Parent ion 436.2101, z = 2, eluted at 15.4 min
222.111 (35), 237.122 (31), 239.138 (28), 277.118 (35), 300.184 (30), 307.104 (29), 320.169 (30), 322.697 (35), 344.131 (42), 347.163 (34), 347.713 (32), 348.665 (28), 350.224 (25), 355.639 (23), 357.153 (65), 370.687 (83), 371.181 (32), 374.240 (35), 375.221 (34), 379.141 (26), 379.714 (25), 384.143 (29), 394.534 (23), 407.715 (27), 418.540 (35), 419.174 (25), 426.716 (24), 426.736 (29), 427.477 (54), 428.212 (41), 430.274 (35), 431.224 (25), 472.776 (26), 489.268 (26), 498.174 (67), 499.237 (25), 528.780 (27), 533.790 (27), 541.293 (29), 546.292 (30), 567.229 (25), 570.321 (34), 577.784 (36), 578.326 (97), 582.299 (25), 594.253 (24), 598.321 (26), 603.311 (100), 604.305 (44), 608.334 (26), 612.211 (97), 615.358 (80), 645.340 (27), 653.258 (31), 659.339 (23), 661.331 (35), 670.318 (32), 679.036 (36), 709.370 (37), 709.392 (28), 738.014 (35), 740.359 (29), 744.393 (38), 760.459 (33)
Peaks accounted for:
m/z 374.24: y3 +NLK
m/z 603.31: y5 +DN
m/z 740.36: y6 +H
m/z 370.69: y6^2
m/z 498.17: b4
m/z 612.21: b5 +N
Match: MHDNNLK
Match confidence: probable
Next best: none found
Modifications: none
Chemical formula: C35H58N12O12S
Calculated mass: 870.4018 Da
Error: +4.4 ppm
Explained intensity: 18%
Backbone bonds with an ion: 4 of 6
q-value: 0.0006
Observed mass: 870.406 Da
Residues whose order the peaks leave open: D3-N4, L6-K7

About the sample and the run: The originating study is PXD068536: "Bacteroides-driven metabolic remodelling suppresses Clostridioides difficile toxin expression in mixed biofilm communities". The sample comes from Phocaeicola dorei CL02T00C15. Recorded for this sample: strain: CL02T00C15; medium: SAB+ broth. enzyme=trypsin. Spectra were acquired on timsTOF Pro.